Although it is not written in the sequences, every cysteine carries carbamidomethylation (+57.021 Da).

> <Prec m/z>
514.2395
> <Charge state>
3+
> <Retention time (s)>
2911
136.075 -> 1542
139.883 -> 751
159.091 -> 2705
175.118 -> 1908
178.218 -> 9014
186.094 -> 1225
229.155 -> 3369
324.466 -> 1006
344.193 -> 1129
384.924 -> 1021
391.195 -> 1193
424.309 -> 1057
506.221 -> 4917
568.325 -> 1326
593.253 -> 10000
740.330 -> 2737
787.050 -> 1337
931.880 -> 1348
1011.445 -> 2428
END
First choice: WTK(gg)PSSFSDSER
Reliability: 0.99
Modified residues: a diglycine remnant of ubiquitin on K3
Calculated mass: 1539.6954 Da
Taxon: Homo sapiens
Observed mass: 1539.697 Da
Fragment assignments:
159.091 → imm. W
175.118 → y1
344.193 → internal TK(gg)
391.195 → y3
506.221 → y4
593.253 → y5
740.330 → y6
1011.445 → y9

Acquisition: The sample is from Homo sapiens. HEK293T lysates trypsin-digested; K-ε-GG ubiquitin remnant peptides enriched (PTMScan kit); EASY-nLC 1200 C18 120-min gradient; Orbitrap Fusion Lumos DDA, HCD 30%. The sample was digested using trypsin. Spectra were recorded on Orbitrap Fusion Lumos using HCD fragmentation.